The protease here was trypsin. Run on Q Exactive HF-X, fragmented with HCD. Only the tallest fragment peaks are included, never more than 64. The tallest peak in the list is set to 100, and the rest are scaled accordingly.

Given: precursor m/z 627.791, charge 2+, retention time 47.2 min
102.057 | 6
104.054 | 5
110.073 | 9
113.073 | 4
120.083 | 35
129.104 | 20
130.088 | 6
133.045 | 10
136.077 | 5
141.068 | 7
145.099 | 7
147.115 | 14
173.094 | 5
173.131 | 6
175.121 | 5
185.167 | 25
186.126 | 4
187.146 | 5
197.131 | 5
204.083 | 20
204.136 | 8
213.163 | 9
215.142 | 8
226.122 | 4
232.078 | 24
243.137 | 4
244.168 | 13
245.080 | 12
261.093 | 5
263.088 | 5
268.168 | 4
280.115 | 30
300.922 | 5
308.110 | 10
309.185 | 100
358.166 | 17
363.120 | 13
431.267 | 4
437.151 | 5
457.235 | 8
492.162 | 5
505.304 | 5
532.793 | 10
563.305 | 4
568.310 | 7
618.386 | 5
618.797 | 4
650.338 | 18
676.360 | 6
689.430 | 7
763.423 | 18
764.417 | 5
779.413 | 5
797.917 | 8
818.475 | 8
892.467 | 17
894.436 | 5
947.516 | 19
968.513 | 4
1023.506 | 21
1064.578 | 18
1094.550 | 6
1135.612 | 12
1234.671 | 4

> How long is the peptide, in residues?
Number of residues: 11.

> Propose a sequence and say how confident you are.
* C[+57.0215]AMELSSMGIR - 99%

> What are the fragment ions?
b2+ (232.078), y9+ (1023.506), a2+ (204.083), y6+ (650.338), y7+ (763.423), y8+ (892.467), b3+ (363.120), a1+ (133.045), Imm-E (102.057), y10+ (1094.550), Imm-M (104.054), b4+ (492.162), y1+ (175.121), y5+ (563.305)

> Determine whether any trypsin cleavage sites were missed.
There are none.

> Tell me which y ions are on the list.
y1, y5, y6, y7, y8, y9 and y10.

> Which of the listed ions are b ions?
b2, b3 and b4.

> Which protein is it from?
Aspartate--ammonia ligase (asnA, A0AAW8R766, Carnobacterium divergens), residues 246 to 256 (other genes whose proteins hold it: 1).